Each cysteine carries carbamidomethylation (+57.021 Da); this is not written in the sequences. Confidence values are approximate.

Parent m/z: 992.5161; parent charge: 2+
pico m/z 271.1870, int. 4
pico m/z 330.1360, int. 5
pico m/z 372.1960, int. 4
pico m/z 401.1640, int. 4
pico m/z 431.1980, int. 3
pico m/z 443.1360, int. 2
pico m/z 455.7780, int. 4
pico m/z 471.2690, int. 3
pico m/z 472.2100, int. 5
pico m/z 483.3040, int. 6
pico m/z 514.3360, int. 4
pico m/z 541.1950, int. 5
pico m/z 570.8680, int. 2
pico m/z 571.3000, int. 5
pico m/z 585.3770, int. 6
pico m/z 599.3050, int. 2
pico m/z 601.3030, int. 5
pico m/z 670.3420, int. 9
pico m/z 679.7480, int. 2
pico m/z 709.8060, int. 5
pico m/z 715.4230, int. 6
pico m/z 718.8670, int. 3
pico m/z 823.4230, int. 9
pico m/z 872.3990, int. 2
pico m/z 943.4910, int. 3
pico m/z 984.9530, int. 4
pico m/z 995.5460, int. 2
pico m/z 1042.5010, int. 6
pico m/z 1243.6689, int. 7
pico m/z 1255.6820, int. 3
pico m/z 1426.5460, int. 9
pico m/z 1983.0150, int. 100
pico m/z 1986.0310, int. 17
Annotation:
514.3360,y5+
585.3770,y6+
1243.6689,y12+
599.3050,b6+
670.3420,b7+
1042.5010,b11+
Top hit: AVVAEEAAATEEVEAAPKAK (prob. 0.90)
Theoretical neutral mass: 1983.0161 Da | Mass error: +0.8 ppm | Explained intensity: 13% | Bonds covered: 6 of 19 | From protein: Large ribosomal subunit protein bL21 (rplU, A5FJP5) | Taxon: Flavobacterium johnsoniae | Measured neutral mass: 1983.018 Da | Residues the ladder does not order: A1-E6, A9-E11, E12-E14, A16-K20

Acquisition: Sample organism: Flavobacterium johnsoniae. Membranes pelleted by ultracentrifugation, inner membrane solubilized with N-lauroylsarcosine; FASP trypsin digestion; nanoElute2 60 min gradient, C18 25 cm column; timsTOF Pro PASEF; PEAKS label-free quantification. Peptides were generated by digestion with trypsin. Which instrument? timsTOF Pro.